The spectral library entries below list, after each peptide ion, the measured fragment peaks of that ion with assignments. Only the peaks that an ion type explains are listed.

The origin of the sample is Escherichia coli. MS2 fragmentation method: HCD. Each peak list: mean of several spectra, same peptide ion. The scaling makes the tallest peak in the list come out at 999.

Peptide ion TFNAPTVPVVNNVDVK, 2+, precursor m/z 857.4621
```
{120.081, 165} "immonium F"
{129.102, 290} "y1-18"
{130.087, 106} "y1-17"
{147.113, 197} "y1"
{158.093, 114} "int. NA-28"
{169.098, 91} "int. AP"
{171.114, 71} "int. PT-28"
{181.097, 193} "int. PT-18"
{186.088, 125} "int. NA"
{199.108, 100} "int. PT"
{221.128, 412} "a2"
{246.182, 86} "y2"
{249.124, 346} "b2"
{345.155, 68} "b3-18"
{363.166, 447} "b3"
{416.193, 80} "b4-18"
{434.202, 247} "b4"
{688.359, 130} "y6"
{787.432, 107} "y7"
{983.552, 999} "y9"
{1082.612, 103} "y10"
{1263.704, 66} "y12-17"
{1280.723, 457} "y12"
```
Est. probability: 0.99

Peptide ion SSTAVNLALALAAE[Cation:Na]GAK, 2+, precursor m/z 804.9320
```
{101.071, 309} "int. GA-28"
{129.066, 158} "int. GA"
{129.102, 694} "y1-18"
{130.087, 545} "y1-17"
{143.118, 205} "int. AV-28"
{147.077, 160} "a2"
{147.113, 890} "y1"
{155.082, 137} "int. TA-18"
{171.113, 239} "int. AV"
{173.092, 238} "int. TA"
{175.072, 179} "b2"
{200.140, 163} "y2-18"
{201.123, 204} "y2-17"
{214.119, 131} "int. VN"
{218.150, 338} "y2"
{228.135, 222} "int. NL"
{258.109, 999} "b3-18"
{275.172, 481} "y3"
{276.119, 267} "b3"
{329.146, 707} "b4-18"
{347.157, 370} "b4"
{386.205, 145} "int. TAVN"
{752.393, 215} "y8"
{865.477, 272} "y9"
{936.514, 602} "y10"
{1049.598, 334} "y11"
{1146.623, 130} "y12-17"
{1163.640, 944} "y12"
{1262.709, 459} "y13"
{1333.747, 234} "y14"
{1391.724, 122} "b15"
```
Est. probability: 0.99

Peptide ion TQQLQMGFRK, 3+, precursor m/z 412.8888
```
{86.097, 999} "immonium L/I"
{101.072, 289} "immonium Q"
{104.054, 127} "immonium M"
{112.087, 38} "immonium R-17"
{120.081, 222} "immonium F"
{129.103, 312} "y1-18"
{130.087, 103} "y1-17"
{147.113, 149} "y1"
{212.103, 67} "b2-18"
{230.114, 126} "b2"
{358.174, 74} "b3"
{375.192, 103} "y6-17^2"
{379.207, 52} "y9^3"
{471.254, 44} "b4"
{495.766, 93} "y8-17^2"
{507.306, 238} "y4"
{559.795, 64} "y9-17^2"
{638.346, 224} "y5"
{749.379, 39} "y6-17"
{766.408, 112} "y6"
{879.489, 42} "y7"
```
Est. probability: 0.99